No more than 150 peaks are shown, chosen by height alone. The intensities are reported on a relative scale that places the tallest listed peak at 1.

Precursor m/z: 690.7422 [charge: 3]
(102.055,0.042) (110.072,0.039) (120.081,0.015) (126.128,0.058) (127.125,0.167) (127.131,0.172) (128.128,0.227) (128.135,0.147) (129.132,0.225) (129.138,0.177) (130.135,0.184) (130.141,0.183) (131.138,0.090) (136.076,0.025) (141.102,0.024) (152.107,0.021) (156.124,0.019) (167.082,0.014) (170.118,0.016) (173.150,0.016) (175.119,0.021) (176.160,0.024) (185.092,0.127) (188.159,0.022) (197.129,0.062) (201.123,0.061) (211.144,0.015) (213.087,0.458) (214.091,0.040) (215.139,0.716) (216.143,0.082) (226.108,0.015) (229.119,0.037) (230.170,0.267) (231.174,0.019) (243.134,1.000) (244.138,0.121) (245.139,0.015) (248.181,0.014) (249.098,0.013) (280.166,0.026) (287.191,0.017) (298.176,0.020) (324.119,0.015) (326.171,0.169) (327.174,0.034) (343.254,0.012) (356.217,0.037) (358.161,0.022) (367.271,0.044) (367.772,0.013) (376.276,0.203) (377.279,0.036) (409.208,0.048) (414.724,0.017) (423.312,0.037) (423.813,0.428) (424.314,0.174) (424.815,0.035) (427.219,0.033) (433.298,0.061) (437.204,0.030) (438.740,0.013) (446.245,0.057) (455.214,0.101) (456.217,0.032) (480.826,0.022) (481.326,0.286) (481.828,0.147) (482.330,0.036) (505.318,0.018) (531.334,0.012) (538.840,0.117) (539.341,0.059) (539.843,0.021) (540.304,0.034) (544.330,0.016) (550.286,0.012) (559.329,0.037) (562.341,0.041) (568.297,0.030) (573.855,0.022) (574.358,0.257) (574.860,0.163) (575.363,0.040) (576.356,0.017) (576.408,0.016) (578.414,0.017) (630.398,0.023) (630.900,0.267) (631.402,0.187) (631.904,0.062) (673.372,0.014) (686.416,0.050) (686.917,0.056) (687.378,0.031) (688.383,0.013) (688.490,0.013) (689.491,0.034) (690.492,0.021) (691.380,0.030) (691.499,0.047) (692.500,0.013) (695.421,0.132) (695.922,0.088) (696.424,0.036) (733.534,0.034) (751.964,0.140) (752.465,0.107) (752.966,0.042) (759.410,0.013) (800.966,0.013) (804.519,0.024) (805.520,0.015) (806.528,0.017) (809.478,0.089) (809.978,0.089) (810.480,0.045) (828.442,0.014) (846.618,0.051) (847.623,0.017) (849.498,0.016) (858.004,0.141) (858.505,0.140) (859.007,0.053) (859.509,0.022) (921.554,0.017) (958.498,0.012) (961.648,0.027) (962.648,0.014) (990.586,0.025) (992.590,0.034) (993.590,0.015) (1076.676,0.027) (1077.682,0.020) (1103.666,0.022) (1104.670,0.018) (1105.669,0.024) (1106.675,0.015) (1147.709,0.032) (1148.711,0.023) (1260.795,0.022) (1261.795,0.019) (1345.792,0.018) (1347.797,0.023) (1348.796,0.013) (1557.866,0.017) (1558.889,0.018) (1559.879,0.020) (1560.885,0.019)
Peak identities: 243.13 (b2), 215.14 (a2), 213.09 (int(PD)), 423.81 (y3^2), 481.33 (y4^2), 630.90 (y7^2), 230.17 (cleaved tag), 574.36 (y6^2), 128.13 (reporter ion), 129.13 (reporter ion), 376.28 (y1), 631.40 (y7^2 M+1), 130.14 (reporter ion), 130.14 (reporter ion), 129.14 (reporter ion), 424.31 (y3^2 M+1), 127.13 (reporter ion), 326.17 (int(IPD)), 127.13 (reporter ion), 574.86 (y6^2 M+1), 128.14 (reporter ion), 481.83 (y4^2 M+1), 858.00 (y11^2), 751.96 (y9^2), 858.51 (y11^2 M+1), 695.42 (y8^2), 185.09 (int(PD-CO)), 244.14 (b2 M+1), 538.84 (y5^2), 752.47 (y9^2 M+1), 455.21 (int(EIPD)), 131.14 (reporter ion), 809.48 (y10^2), 809.98 (y10^2 M+1), 695.92 (y8^2 M+1), 216.14 (a2 M+1), 631.90 (y7^2 M+2), 201.12 (int(DL-CO)), 539.34 (y5^2 M+1), 126.13 (reporter ion), 686.92 (y8-H2O^2 M+1), 859.01 (y11^2 M+2), 846.62 (y3), 686.42 (y8-H2O^2), 810.48 (y10^2 M+2), 367.27 (y2^2), 102.06 (E immonium), 752.97 (y9^2 M+2), 214.09 (int(PD) M+1), 575.36 (y6^2 M+2), 356.22 (b3), 229.12 (int(DL)), 482.33 (y4^2 M+2), 377.28 (y1 M+1), 696.42 (y8^2 M+2), 424.82 (y3^2 M+2), 327.17 (int(IPD) M+1), 540.30 (a5), 733.53 (y2), 456.22 (int(EIPD) M+1), 1147.71 (y6), 568.30 (b5), 1076.68 (y5), 961.65 (y4), 1148.71 (y6 M+1), 859.51 (y11^2 M+3), 358.16 (int(DLE)), 1260.80 (y7), 539.84 (y5^2 M+2), 1077.68 (y5 M+1), 231.17 (cleaved tag M+1), 1261.80 (y7 M+1), 847.62 (y3 M+1), 849.50 (y11-NH3^2), 211.14 (int(IP)), 245.14 (b2 M+2), 962.65 (y4 M+1), 800.97 (y10-NH3^2), 367.77 (y2^2 M+1), 550.29 (b5-H2O)
Plausible peptides:
#1 LEIPDLELADDLK[+229.1629]K[+229.1629], high
Mods: a TMT 6/10/11-plex tag on K13 and a TMT 6/10/11-plex tag on K14 | Elemental formula: C88[13C]8H162N18[15N]2O29 | Calculated monoisotopic mass: 2069.2026 Da | Bond coverage: 12 of 13 | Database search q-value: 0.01 | Protein: Titin (Ttn, A2ASS6) | Precursor neutral mass: 2069.205 Da

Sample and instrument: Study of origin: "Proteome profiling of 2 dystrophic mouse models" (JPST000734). The analysed material came from Mus musculus. Experimental condition: strain: C57BL/6 background; material: tibialis anterior muscle; health: mixed: healthy and Duchenne muscular dystrophy models; time: 16 weeks of age; multiplexed genotypes: wild type, mdx, mdx52 (3 mice each); fraction: IEF fraction 25. Protease used: trypsin. MS/MS on Q Exactive, fragmentation by HCD.